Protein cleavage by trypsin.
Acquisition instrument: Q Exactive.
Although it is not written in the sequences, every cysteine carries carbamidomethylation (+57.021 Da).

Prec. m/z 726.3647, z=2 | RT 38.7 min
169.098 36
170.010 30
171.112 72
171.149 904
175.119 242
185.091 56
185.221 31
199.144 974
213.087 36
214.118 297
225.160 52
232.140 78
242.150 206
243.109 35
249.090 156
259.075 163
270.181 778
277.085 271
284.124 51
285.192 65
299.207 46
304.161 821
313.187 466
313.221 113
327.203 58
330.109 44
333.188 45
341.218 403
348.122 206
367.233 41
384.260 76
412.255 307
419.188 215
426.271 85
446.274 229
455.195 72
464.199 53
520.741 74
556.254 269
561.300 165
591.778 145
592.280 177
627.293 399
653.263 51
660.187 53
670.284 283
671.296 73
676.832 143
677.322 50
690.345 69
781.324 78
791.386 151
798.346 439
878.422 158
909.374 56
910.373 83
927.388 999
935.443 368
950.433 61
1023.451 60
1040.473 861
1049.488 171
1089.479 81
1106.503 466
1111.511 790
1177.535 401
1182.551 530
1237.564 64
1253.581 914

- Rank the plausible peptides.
  - VVAAAIEQNHDER - confident

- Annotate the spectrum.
  927.39 y(7); 199.14 b(2); 1253.58 y(11); 171.15 a(2); 1040.47 y(8); 304.16 y(2); 1111.51 y(9); 270.18 b(3); 1182.55 y(10); 313.19 int VAAA; 798.35 y(6); 341.22 b(4); 627.29 y(11)^2; 412.26 b(5); 214.12 int AAA; 670.28 y(5); 556.25 y(4); 175.12 y(1); 419.19 y(3); 242.15 int VAA; 592.28 y(10)^2 13C; 591.78 y(10)^2; 676.83 y(12)^2; 313.22 a(4); 910.37 y(7)-NH3; 781.32 y(6)-NH3; 384.26 a(5); 520.74 y(8)^2; 171.11 int VA; 455.20 y(7)-H2O^2; 1023.45 y(8)-NH3; 327.20 int AAAI; 909.37 y(7)-H2O; 464.20 y(7)^2; 653.26 y(5)-NH3; 243.11 int QN
Likely co-fragmented peptide: M[Oxidation]EAGNGSTEDLTGR/2 at m/z 727.31, with 232.14 y(2); 277.09 b(2); 333.19 y(3); 348.12 b(3); 446.27 y(4); 561.30 y(5); 690.35 y(6); 791.39 y(7); 878.42 y(8); 935.44 y(9); 1049.49 y(10); 1106.50 y(11)